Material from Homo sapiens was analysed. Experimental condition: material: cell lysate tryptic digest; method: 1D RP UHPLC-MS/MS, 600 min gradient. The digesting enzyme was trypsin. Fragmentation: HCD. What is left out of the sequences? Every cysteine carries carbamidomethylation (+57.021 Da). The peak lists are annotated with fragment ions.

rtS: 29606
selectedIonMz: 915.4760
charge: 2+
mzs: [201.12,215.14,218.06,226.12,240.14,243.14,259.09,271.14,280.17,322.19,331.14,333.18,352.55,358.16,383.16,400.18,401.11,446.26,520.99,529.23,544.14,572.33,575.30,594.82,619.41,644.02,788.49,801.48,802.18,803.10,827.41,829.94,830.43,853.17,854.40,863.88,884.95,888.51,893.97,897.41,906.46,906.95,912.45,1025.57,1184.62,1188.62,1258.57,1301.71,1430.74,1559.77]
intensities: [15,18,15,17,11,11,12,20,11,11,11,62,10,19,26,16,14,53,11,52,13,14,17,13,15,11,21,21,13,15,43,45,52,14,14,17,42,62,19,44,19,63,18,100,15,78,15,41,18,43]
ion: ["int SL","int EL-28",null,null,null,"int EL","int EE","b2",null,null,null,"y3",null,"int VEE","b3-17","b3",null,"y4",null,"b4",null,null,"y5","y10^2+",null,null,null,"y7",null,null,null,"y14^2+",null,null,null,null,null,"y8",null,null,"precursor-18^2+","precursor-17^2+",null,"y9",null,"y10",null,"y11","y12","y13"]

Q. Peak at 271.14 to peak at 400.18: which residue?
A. The distance between the peaks is 129.04, which fits the residue mass of glutamate (E), 129.04.

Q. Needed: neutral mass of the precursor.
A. 1828.937 Da, where the mass equals 2 times (m/z − 1.00728).

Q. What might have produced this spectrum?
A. [+43.0058]-QVEELYHSLLELGEK, 99%

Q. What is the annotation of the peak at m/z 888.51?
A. That's y8 at m/z 888.51, in other words the last 8 residues (SLLELGEK), charge 1+.

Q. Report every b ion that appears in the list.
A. b2, b3 and b4.